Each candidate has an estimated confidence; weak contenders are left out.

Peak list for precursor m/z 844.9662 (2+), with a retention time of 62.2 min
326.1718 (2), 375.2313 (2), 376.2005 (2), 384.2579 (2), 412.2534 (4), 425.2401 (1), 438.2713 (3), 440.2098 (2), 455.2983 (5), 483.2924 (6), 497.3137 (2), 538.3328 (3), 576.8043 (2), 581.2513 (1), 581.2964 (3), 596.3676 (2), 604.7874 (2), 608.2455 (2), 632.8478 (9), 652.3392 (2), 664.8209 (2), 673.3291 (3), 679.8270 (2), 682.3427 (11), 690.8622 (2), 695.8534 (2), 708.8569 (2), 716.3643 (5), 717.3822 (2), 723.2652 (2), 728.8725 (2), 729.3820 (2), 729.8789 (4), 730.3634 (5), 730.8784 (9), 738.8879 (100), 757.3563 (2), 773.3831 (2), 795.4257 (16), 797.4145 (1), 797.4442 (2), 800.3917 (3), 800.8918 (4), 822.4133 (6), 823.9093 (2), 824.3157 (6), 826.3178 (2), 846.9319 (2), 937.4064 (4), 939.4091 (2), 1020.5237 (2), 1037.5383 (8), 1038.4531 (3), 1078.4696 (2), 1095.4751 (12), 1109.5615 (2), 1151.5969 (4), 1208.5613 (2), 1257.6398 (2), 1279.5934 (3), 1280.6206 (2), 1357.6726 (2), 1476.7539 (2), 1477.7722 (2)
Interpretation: VIPDLNGK[Carbamidomethyl]LTGMAFR (medium)
Measured neutral mass: 1687.918 Da
Ion assignments:
326.1718 2 internal-IPD
375.2313 2 unknown
376.2005 2 y3-NH3+
384.2579 2 unknown
412.2534 4 unknown
425.2401 1 b4+
438.2713 3 unknown
440.2098 2 unknown
455.2983 5 unknown
483.2924 6 unknown
497.3137 2 unknown
538.3328 3 b5+
576.8043 2 unknown
581.2513 1 unknown
581.2964 3 y5+
596.3676 2 unknown
604.7874 2 unknown
608.2455 2 unknown
632.8478 9 y11++
652.3392 2 unknown
664.8209 2 unknown
673.3291 3 unknown
679.8270 2 unknown
682.3427 11 y6+
690.8622 2 unknown
695.8534 2 unknown
708.8569 2 unknown
716.3643 5 unknown
717.3822 2 unknown
723.2652 2 unknown
728.8725 2 unknown
729.3820 2 unknown
729.8789 4 y13-H2O++
730.3634 5 y13-NH3++
730.8784 9 unknown
738.8879 100 y13++
757.3563 2 unknown
773.3831 2 unknown
795.4257 16 y7+
797.4145 1 unknown
797.4442 2 unknown
800.3917 3 unknown
800.8918 4 unknown
822.4133 6 unknown
823.9093 2 unknown
824.3157 6 unknown
826.3178 2 unknown
846.9319 2 unknown
937.4064 4 unknown
939.4091 2 unknown
1020.5237 2 y9-NH3+
1037.5383 8 y9+
1038.4531 3 unknown
1078.4696 2 unknown
1095.4751 12 unknown
1109.5615 2 unknown
1151.5969 4 y10+
1208.5613 2 unknown
1257.6398 2 unknown
1279.5934 3 unknown
1280.6206 2 unknown
1357.6726 2 unknown
1476.7539 2 y13+
1477.7722 2 unknown

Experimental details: Sample origin: Adineta vaga. Recorded for this sample: material: whole animal soluble protein extract. Digestion: trypsin. What were the spectra measured on? timsTOF Pro.